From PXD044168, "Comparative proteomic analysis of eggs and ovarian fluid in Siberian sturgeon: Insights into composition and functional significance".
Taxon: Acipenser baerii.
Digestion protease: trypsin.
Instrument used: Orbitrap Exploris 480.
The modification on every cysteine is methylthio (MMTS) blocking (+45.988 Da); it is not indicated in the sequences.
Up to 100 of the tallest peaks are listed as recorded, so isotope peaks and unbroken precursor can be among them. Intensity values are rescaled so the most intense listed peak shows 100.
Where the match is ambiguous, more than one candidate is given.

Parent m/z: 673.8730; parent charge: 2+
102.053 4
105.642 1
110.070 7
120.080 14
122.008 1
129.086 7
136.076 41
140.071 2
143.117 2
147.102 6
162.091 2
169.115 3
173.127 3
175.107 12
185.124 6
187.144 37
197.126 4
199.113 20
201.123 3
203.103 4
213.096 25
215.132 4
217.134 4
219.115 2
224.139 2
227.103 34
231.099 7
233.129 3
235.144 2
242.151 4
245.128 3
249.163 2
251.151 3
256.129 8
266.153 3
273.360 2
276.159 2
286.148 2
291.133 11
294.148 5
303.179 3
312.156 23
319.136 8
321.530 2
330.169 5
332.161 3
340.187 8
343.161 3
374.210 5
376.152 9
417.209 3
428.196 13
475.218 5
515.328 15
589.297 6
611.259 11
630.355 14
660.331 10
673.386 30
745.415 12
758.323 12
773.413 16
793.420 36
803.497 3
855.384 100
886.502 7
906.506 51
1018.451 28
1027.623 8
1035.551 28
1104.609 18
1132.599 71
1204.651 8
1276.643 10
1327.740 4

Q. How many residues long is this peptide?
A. 11 residues in total.

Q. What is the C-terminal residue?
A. Arginine (R)

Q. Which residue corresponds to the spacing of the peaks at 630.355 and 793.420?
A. Subtraction gives 163.065, which matches the residue mass of tyrosine (Y) (163.063).

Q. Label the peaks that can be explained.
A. 303.18 (y(2)+) | 515.33 (y(4)+) | 630.36 (y(5)+) | 793.42 (y(6)+) | 906.51 (y(7)+) | 1035.55 (y(8)+) | 1132.60 (y(9)+) | 286.15 (y(2)-NH3+) | 197.13 (b(2)-H2O+) | 187.14 (a(2)+) | 340.19 (internal LPE) | 136.08 (Imm-Y)

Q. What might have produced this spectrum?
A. TLPELYDLVQR
Chance of being right: 90%

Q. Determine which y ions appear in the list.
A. y2, y4, y5, y6, y7, y8 and y9.

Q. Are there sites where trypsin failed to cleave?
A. No site was missed.